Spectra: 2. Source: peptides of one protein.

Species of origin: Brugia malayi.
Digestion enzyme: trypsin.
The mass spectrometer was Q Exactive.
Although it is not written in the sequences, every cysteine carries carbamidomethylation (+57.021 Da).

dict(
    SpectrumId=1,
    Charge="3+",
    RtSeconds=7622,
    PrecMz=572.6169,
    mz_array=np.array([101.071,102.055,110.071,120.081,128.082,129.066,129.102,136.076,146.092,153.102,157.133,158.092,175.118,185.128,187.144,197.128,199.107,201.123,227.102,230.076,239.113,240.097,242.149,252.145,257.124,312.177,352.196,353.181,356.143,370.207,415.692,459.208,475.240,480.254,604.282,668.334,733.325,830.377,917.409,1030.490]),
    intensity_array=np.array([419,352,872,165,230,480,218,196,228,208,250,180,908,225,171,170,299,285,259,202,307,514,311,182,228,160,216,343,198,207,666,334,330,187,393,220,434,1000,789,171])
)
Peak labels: a1+ = 101.07 | immonium E = 102.06 | immonium H = 110.07 | immonium Y = 136.08 | y1-NH3+ = 158.09 | y1+ = 175.12 | internal-PE-CO = 199.11 | internal-IS = 201.12 | internal-PE = 227.10 | b2-H2O+ = 239.11 | b2-NH3+ = 240.10 | internal-QL = 242.15 | b2+ = 257.12 | y2+ = 312.18 | b3-H2O+ = 352.20 | b3-NH3+ = 353.18 | internal-PEE = 356.14 | b3+ = 370.21 | y6++ = 415.69 | y7++ = 459.21 | y3+ = 475.24 | b4-H2O+ = 480.25 | y4+ = 604.28 | b6-H2O+ = 668.33 | y5+ = 733.33 | y6+ = 830.38 | y7+ = 917.41 | y8+ = 1030.49
Possible sequences:
* QQLQSTISPEEYHR (confidence 99%)

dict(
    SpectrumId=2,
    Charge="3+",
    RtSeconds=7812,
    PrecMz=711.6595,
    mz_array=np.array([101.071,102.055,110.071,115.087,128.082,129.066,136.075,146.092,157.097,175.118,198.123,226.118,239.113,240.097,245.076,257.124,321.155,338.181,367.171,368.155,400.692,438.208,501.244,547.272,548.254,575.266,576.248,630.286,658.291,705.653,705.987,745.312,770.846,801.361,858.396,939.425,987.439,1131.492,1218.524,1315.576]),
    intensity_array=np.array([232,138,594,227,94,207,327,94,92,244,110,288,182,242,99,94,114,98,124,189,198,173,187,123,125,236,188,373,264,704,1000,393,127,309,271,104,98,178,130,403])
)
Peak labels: a1+ = 101.07 | immonium E = 102.06 | immonium H = 110.07 | immonium Y = 136.08 | y1+ = 175.12 | internal-PQ-CO = 198.12 | internal-PQ = 226.12 | b2-H2O+ = 239.11 | b2-NH3+ = 240.10 | internal-DE = 245.08 | b2+ = 257.12 | y2-NH3+ = 321.16 | y2+ = 338.18 | b3-H2O+ = 367.17 | b3-NH3+ = 368.16 | b7-H2O++ = 400.69 | b4-H2O+ = 438.21 | y3+ = 501.24 | b5-H2O+ = 575.27 | b5-NH3+ = 576.25 | y4+ = 630.29 | y11++ = 658.29 | prec-H2O+++ = 705.65 | prec-NH3+++ = 705.99 | y5+ = 745.31 | y13++ = 770.85 | b7-NH3+ = 801.36 | y6+ = 858.40 | y7+ = 987.44 | y9+ = 1131.49 | y10+ = 1218.52 | y11+ = 1315.58
Possible sequences:
* QQQAHPQPSGSELDEYYR (confidence 99%)

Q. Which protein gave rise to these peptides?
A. Thrombospondin type 1 domain containing protein (Bm7870, A0A4E9EZP8).

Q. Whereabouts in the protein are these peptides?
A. QQQAHPQPSGSELDEYYR (699-716), QQLQSTISPEEYHR (883-896).

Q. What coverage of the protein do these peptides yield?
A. 3% (32 of 1112 residues).